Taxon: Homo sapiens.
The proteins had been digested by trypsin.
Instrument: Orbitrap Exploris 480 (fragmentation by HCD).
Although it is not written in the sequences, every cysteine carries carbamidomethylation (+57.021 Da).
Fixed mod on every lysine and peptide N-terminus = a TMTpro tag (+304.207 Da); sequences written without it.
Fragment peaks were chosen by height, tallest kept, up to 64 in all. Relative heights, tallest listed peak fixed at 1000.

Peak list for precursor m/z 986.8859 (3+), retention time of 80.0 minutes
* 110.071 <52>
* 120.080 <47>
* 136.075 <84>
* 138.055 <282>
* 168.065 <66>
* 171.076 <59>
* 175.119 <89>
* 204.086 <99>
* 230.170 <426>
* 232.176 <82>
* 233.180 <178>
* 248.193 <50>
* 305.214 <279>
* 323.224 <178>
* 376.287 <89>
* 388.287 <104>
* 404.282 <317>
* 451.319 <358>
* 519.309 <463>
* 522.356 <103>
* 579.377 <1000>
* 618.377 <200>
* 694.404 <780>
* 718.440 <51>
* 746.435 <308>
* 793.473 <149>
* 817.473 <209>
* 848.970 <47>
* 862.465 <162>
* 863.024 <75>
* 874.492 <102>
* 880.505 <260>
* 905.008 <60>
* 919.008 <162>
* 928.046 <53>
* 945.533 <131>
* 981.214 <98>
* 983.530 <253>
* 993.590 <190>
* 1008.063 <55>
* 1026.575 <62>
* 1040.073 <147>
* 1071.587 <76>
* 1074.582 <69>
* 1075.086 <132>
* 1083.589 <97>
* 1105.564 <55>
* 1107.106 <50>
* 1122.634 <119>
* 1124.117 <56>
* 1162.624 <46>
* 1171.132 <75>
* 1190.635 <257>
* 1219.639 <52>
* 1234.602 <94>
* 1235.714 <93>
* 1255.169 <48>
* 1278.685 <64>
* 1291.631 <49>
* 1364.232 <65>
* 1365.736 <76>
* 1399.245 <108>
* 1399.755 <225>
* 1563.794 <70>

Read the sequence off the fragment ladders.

The precursor at m/z 986.8859 with charge 3+ has a neutral mass of 2957.636 Da.

From the C-terminus, the y series, with water plus one proton (19.018) as its origin:
y1 451.319: +432.301 = K(+304.21)
y2 522.356: +71.037 = A
y3 579.377: +57.021 = G
y4 694.404: +115.027 = D
y5 793.473: +99.069 = V
y6 880.505: +87.032 = S
y7 993.590: +113.085 = L/I
y8 1122.634: +129.044 = E
y9 1235.714: +113.080 = L/I
The last y ion falls 1722.93 short of MH+, which corresponds to residues left unassigned

The b series is read from the N-terminus and starts from a proton (1.007):
b1 404.282: +403.275 = V with the terminal +304.21
b2 519.309: +115.027 = D
b3 618.377: +99.068 = V
b4 746.435: +128.058 = Q
b5 817.473: +71.038 = A
b6 874.492: +57.019 = G
b7 945.533: +71.041 = A
b8 1105.564: +160.031 = C(+57.02)
b9 1234.602: +129.038 = E
b10 1291.631: +57.029 = G

Joining the ladders at b 1291.631 and y 1235.714: 432.31 = K(+304.21)

VDVQAGACEGKLELSVDGAK is the matched peptide, and its calculated mass is 2957.631 Da. The steps do not tell L from I, so the letters chosen there are not shown by the ladders.

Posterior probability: 0.99
Annotation: tag ion at 305.214; a1 at 376.287; b1 at 404.282; y1 at 451.319; b2 at 519.309; y2 at 522.356; y3 at 579.377; b3 at 618.377; y4 at 694.404; a4 at 718.440; b4 at 746.435; y5 at 793.473; b5 at 817.473; b11++ at 862.465; y11++ at 863.024; b6 at 874.492; y6 at 880.505; b12++ at 919.008; b7 at 945.533; precursor-NH3+++ at 981.214; b13++ at 983.530; y7 at 993.590; b14++ at 1040.073; y15++ at 1071.587; b15-H2O++ at 1074.582; b15-H2O++ iso1 at 1075.086; b15++ at 1083.589; b8 at 1105.564; y16++ at 1107.106; y8 at 1122.634; b16-H2O++ at 1124.117; y17-NH3++ at 1162.624; y17++ at 1171.132; b17++ at 1190.635; b9 at 1234.602; y9 at 1235.714; b10 at 1291.631